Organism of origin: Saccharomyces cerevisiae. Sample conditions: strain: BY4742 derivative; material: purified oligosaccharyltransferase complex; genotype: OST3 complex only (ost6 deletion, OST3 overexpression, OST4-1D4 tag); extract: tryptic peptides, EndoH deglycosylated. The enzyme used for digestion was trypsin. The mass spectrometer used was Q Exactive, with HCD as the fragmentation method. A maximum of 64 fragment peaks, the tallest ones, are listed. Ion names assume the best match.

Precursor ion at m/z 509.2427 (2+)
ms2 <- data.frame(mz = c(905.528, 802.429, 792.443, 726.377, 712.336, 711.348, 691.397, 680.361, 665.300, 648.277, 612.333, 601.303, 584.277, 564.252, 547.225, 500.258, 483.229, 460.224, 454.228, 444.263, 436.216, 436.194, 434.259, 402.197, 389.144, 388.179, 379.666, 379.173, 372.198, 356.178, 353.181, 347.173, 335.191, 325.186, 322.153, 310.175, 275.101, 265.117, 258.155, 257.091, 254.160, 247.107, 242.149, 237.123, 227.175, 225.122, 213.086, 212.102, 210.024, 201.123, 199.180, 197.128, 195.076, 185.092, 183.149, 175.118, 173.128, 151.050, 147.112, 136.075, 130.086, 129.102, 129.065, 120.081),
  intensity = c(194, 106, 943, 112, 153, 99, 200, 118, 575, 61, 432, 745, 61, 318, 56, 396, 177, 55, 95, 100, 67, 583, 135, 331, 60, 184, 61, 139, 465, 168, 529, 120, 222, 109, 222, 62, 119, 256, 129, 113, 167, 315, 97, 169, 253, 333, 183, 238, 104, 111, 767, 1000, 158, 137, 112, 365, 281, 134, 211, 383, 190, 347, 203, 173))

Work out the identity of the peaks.
197.128 (a2) | 601.303 (y5-CH4SO) | 436.194 (y3) | 665.300 (y5) | 353.181 (b3) | 372.198 (y3-CH4SO) | 500.258 (y4-CH4SO) | 175.118 (y1) | 225.122 (b2) | 564.252 (y4) | 322.153 (y2) | 388.179 (y6-H2O^2) | 258.155 (y2-CH4SO) | 325.186 (a3) | 454.228 (b4) | 436.216 (b4-H2O) | 648.277 (y5-NH3) | 547.225 (y4-NH3)

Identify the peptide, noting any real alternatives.
[-17.0265]-QIQTQNM[+15.9949]R
Conf.: very high

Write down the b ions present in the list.
b2, b3 and b4.

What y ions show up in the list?
y1, y2, y3, y4 and y5.